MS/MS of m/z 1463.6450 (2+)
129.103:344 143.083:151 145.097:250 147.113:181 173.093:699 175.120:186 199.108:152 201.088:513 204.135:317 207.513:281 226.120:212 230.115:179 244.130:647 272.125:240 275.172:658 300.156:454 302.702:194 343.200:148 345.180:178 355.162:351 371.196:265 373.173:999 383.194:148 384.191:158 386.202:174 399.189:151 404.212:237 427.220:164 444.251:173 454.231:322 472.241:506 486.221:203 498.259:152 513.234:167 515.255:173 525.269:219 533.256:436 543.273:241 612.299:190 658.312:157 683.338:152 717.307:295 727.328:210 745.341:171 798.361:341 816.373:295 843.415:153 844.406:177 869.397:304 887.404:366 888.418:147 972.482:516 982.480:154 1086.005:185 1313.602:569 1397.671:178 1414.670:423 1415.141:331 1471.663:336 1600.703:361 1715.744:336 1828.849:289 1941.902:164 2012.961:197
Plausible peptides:
1) TAAEVADSAALLDEGTPEDRVS(+79.97)DEEAGK | high
Mods: phosphorylation on S22 | Chemical formula: C116H189N32O54P | Error: -0.3 ppm | Bond coverage: 16 of 27 | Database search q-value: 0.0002 | From protein: AMP-activated protein kinase glycogen-binding domain-containing protein (NCU06247, Q7SBR0) | Taxon: Neurospora crassa | Neutral mass: 2925.275 Da | Residues the ladder does not order: T1-A2, L11-G15, T16-R20, V21-D23
Ions assigned:
mz,ion
129.103,y1-H2O
143.083,int AA
145.097,a2
147.113,y1
173.093,b2
199.108,int TP
201.088,int AE
204.135,y2
226.120,b3-H2O
230.115,int SAA
244.130,b3
272.125,int AAE
275.172,y3
300.156,int AEV
343.200,int SAAL
345.180,a4
355.162,b4-H2O
371.196,int AAEV
373.173,b4
386.202,y4-H2O
404.212,y4
454.231,b5-H2O
472.241,b5
515.255,y5-H2O
525.269,b6-H2O
533.256,y5
543.273,b6
658.312,b7
717.307,y7-H3PO4
727.328,b8-H2O
745.341,b8
798.361,b9-H2O
816.373,b9
869.397,b10-H2O
887.404,b10
972.482,y9-H3PO4
982.480,b11-H2O
1086.005,y21-H3PO4^2+
1313.602,y12-H3PO4
1414.670,b15
1471.663,y14-H3PO4
1600.703,y15-H3PO4
1715.744,y16-H3PO4
1828.849,y17-H3PO4
1941.902,y18-H3PO4
2012.961,b20

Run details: Species of origin: Neurospora crassa. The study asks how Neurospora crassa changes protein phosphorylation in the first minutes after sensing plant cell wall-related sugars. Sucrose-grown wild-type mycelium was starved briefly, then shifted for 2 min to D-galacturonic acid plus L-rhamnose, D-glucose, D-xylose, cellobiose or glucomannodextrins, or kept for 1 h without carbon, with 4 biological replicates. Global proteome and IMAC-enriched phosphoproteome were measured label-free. The sample: strain: FGSC 2489; genotype: wild type; medium: Vogel's salts, pre-grown on 2% sucrose; treatment: glucomannodextrins; dose: 2 mM; time: 2 minute; extract: IMAC phosphopeptide enrichment. Proteins were digested with trypsin. The mass spectrometer was Q Exactive.